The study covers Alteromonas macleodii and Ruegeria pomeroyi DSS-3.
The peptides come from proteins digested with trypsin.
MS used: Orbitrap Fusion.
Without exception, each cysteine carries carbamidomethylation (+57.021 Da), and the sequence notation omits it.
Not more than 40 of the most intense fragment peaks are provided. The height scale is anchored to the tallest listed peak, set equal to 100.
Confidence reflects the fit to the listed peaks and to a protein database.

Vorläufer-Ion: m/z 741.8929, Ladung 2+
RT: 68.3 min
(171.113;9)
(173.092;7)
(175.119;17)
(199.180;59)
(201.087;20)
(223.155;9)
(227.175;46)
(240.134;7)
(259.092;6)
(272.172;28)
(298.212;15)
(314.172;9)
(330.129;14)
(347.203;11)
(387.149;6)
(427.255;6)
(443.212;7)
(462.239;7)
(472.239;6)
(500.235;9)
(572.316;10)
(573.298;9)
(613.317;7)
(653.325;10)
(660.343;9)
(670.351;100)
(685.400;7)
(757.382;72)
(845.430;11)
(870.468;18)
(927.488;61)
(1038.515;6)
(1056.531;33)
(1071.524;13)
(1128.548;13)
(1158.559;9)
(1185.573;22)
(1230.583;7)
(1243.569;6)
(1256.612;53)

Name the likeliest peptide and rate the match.
IIAEEGLSPPEATR - 0.99

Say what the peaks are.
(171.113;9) n/a
(173.092;7) internal AT
(175.119;17) y1
(199.180;59) a2
(201.087;20) internal AE
(223.155;9) n/a
(227.175;46) b2
(240.134;7) n/a
(259.092;6) internal EE
(272.172;28) n/a
(298.212;15) b3
(314.172;9) internal IAE
(330.129;14) internal AEE
(347.203;11) y3
(387.149;6) internal AEEG
(427.255;6) b4
(443.212;7) internal IAEE
(462.239;7) n/a
(472.239;6) n/a
(500.235;9) n/a
(572.316;10) n/a
(573.298;9) y5
(613.317;7) b6
(653.325;10) y6-NH3
(660.343;9) n/a
(670.351;100) y6
(685.400;7) n/a
(757.382;72) y7
(845.430;11) n/a
(870.468;18) y8
(927.488;61) y9
(1038.515;6) y10-H2O
(1056.531;33) y10
(1071.524;13) n/a
(1128.548;13) n/a
(1158.559;9) n/a
(1185.573;22) y11
(1230.583;7) n/a
(1243.569;6) n/a
(1256.612;53) y12
Probable second peptide in the scan: IGADGPECLSNVPR, 2+, precursor 742.86. Ions: 171.113 (b2), 272.172 (y2), 572.316 (y5), 685.400 (y6), 845.430 (y7), 1071.524 (y9), 1128.548 (y10), 1243.569 (y11)